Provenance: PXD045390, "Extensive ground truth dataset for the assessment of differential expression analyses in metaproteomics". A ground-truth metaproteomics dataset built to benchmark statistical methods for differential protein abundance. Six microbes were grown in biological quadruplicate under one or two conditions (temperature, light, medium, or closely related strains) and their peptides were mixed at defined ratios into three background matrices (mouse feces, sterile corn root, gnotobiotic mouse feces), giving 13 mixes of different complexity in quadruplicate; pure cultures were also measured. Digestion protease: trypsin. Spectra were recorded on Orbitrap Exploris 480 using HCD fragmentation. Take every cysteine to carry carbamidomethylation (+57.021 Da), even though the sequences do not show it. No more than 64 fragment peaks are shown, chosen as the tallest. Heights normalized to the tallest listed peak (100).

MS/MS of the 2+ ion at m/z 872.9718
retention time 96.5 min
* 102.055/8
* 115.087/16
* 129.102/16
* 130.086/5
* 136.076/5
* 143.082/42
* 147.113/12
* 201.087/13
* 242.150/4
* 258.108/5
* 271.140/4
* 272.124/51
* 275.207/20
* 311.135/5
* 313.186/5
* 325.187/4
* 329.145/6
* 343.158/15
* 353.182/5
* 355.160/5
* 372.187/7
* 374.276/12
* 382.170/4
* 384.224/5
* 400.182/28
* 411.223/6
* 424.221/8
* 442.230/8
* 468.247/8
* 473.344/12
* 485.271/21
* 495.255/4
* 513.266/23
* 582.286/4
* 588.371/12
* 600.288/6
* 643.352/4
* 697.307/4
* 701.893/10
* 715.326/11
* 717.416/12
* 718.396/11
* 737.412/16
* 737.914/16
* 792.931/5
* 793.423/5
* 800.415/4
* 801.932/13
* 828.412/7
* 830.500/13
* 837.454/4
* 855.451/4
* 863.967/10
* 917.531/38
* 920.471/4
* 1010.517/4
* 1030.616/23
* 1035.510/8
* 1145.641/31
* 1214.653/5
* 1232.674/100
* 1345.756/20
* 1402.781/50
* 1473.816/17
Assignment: AAEAGLSDLSLEDVVKK
ID confidence: 0.99
Molecular formula: C75H129N19O28 | Intensity explained: 88% | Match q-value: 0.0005 | Cleavage: one end was not made by the enzyme | Residues the ladder does not order: none
Fragment assignments:
* 102.055/8 immonium E
* 115.087/16 a2
* 129.102/16 y1-H2O
* 130.086/5 y1-NH3
* 136.076/5 none
* 143.082/42 b2
* 147.113/12 y1
* 201.087/13 int(AE)
* 242.150/4 int(AGL)
* 258.108/5 int(EAG)
* 271.140/4 none
* 272.124/51 b3
* 275.207/20 y2
* 311.135/5 none
* 313.186/5 none
* 325.187/4 none
* 329.145/6 int(AEAG)
* 343.158/15 b4
* 353.182/5 none
* 355.160/5 none
* 372.187/7 a5
* 374.276/12 y3
* 382.170/4 b5-H2O
* 384.224/5 none
* 400.182/28 b5
* 411.223/6 none
* 424.221/8 none
* 442.230/8 none
* 468.247/8 none
* 473.344/12 y4
* 485.271/21 a6
* 495.255/4 b6-H2O
* 513.266/23 b6
* 582.286/4 b7-H2O
* 588.371/12 y5
* 600.288/6 none
* 643.352/4 none
* 697.307/4 none
* 701.893/10 y13(2+)
* 715.326/11 b8
* 717.416/12 y6
* 718.396/11 none
* 737.412/16 y14(2+)
* 737.914/16 y14(2+) M+1
* 792.931/5 y15-H2O(2+)
* 793.423/5 y15-NH3(2+)
* 800.415/4 a9
* 801.932/13 y15(2+)
* 828.412/7 b9
* 830.500/13 y7
* 837.454/4 y16(2+)
* 855.451/4 none
* 863.967/10 precursor-H2O(2+)
* 917.531/38 y8
* 920.471/4 none
* 1010.517/4 b11-H2O
* 1030.616/23 y9
* 1035.510/8 none
* 1145.641/31 y10
* 1214.653/5 y11-H2O
* 1232.674/100 y11
* 1345.756/20 y12
* 1402.781/50 y13
* 1473.816/17 y14